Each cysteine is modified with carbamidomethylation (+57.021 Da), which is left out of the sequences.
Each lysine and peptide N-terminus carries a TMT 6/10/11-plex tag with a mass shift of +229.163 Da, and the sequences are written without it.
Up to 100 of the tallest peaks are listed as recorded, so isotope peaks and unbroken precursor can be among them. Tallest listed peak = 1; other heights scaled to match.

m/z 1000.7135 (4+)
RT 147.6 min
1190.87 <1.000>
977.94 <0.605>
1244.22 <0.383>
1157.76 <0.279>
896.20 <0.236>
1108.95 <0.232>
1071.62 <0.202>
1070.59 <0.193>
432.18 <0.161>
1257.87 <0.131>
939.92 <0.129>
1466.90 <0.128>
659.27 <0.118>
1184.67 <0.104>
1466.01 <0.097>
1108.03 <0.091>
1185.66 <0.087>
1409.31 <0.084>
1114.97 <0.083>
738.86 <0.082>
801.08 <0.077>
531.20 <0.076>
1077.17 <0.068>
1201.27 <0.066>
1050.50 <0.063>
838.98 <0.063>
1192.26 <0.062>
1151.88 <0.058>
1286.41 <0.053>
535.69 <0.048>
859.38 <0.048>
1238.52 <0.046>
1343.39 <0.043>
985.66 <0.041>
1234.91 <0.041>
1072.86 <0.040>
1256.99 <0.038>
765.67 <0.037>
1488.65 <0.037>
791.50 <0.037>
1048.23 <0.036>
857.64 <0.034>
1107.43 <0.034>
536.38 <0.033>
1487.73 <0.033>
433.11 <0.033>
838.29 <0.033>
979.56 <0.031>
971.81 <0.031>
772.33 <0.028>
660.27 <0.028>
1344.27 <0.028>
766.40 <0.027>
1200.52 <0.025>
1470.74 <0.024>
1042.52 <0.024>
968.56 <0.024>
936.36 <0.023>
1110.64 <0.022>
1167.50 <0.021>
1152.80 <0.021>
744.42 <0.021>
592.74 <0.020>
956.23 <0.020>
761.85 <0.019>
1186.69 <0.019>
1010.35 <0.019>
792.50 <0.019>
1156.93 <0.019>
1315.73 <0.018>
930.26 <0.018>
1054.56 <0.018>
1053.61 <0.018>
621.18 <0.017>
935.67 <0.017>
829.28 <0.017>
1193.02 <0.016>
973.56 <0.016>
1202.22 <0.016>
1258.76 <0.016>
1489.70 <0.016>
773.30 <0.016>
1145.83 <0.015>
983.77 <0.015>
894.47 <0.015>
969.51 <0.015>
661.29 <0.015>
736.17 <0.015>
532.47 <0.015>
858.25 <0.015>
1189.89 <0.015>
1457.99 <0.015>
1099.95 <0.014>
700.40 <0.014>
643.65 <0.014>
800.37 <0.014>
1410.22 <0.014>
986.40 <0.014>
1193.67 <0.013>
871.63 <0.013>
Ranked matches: {"LYDHLFMHEDPNEVEDWLGDMNPNSLQVCPR": "secure, 99%"}
Formula: C172[13C]4H260N45[15N]O55S3
Monoisotopic mass: 3998.8229 Da
Error: +0.5 ppm
Explained intensity: 29%
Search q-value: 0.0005
Neutral mass: 3998.825 Da
Stretches of unproven order: L1-D16, G19-D20, P23-N24, C29-R31
Assigned peaks: 977.94 = b22+++ | 1070.59 = y9 | 432.18 = y3 | 659.27 = y5 | 1184.67 = y10 | 1466.01 = b22++ | 1185.66 = y10 isotope | 738.86 = b16+++ | 531.20 = y4 | 859.38 = y7 | 1343.39 = b20++ | 1256.99 = b18++ | 1488.65 = y13 isotope | 1107.43 = b16++ | 1487.73 = y13 | 433.11 = y3 isotope | 772.33 = y6 | 660.27 = y5 isotope | 1200.52 = b17++ | 1167.50 = y10-NH3 | 744.42 = y13++ | 773.30 = y6 isotope

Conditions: Sample from Paratrimastix pyriformis. Conditions of this sample: material: cells; tmt channels: differential centrifugation subcellular fractions (LOPIT). Protease: trypsin. Mass spectrometer Orbitrap Fusion, fragmentation CID. Expect fragment mass errors of up to 0.5 m/z.